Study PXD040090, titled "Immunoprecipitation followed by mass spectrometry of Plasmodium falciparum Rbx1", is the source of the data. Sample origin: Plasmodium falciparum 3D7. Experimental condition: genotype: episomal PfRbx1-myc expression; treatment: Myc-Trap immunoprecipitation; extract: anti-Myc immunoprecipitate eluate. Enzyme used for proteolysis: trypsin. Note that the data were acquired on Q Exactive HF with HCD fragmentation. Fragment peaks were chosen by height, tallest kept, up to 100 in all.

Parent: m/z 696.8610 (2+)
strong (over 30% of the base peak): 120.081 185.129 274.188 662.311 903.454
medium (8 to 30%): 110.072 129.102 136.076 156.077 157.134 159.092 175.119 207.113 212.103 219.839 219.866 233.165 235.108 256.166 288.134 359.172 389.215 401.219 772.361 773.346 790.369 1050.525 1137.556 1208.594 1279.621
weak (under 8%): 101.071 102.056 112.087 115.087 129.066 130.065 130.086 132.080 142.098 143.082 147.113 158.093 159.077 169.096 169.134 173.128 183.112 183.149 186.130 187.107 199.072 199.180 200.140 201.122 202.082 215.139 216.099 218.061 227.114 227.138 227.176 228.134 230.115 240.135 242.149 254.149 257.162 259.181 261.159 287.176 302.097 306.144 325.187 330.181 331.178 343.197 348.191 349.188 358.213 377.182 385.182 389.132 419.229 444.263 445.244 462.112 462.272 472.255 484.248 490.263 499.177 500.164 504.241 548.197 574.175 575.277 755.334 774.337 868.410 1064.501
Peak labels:
imm Q 101.071
imm R-NH3 112.087
internal AA-CO 115.087
imm F 120.081
internal AA 143.082
a2 157.134
y1-NH3 158.093
internal AS 159.077
y1 175.119
b2 185.129
b2 13C 186.130
internal SF-CO 207.113
internal AAS-H2O 212.103
internal QS 216.099
internal AAS 230.115
internal FI-CO 233.165
internal SF 235.108
internal IQ 242.149
b3 256.166
y2-NH3 257.162
internal FI 261.159
y2 274.188
internal ASF-H2O 288.134
internal ADD 302.097
internal ASF 306.144
b4-H2O 325.187
internal SFI-H2O 330.181
b4 343.197
internal SFI 348.191
internal AASF 377.182
internal SADD 389.132
y3 389.215
internal ASFI 419.229
a5 462.272
b5-H2O 472.255
b5 490.263
y4 504.241
y5 575.277
y6 662.311
y7-H2O 772.361
y7-NH3 773.346
y7 790.369
y8 903.454
y9 1050.525
y10 1137.556
y11 1208.594
y12 1279.621
Candidate: IAASFIQSADDVR (high)
Elemental formula: C60H97N17O21 | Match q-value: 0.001 | Species: Plasmodium falciparum | Stretches of unproven order: none